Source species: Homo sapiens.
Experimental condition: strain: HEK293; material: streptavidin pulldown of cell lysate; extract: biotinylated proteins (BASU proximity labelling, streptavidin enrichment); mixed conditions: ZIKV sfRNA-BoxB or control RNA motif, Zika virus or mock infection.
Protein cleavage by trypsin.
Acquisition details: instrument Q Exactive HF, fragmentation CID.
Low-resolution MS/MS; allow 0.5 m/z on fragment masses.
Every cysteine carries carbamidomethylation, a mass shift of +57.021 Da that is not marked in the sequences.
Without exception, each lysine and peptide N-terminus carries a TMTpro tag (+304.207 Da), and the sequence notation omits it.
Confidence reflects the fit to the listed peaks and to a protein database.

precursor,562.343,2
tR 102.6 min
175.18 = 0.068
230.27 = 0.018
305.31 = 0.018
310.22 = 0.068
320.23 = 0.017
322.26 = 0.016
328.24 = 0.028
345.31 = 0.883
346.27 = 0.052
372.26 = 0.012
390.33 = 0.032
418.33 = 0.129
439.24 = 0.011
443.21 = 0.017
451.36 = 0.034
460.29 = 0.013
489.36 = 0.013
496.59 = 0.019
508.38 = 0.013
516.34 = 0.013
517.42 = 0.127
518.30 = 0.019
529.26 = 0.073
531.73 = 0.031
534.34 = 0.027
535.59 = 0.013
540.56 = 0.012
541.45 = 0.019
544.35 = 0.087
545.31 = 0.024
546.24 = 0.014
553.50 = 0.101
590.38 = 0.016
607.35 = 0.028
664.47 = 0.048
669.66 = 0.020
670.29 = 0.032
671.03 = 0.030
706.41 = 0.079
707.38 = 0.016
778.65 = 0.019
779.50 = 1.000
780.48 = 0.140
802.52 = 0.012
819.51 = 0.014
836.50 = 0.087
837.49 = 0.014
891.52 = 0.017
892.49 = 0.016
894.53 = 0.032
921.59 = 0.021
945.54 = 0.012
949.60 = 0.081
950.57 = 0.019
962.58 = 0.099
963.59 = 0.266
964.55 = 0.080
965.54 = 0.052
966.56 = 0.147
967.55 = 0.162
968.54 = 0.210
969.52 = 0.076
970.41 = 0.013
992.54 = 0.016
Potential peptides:
1. LVFDGLR (confidence 0.99)
From protein: Desmoplakin (DSP, P15924)
Observed mass: 1122.671 Da
Peak identities: [(175.18, "y1 +R"), (345.31, "y3 +GL"), (607.35, "y5 +FD"), (706.41, "y6 +V"), (418.33, "b1 +L"), (517.42, "b2 +V"), (664.47, "b3 +F"), (779.50, "b4 +D"), (836.50, "b5 +G"), (949.60, "b6 +L"), (328.24, "y3-NH3"), (390.33, "a1"), (921.59, "a6"), (553.50, "precursor-H2O++"), (518.30, "b2 iso1"), (707.38, "y6 iso1"), (780.48, "b4 iso1"), (837.49, "b5 iso1"), (950.57, "b6 iso1")]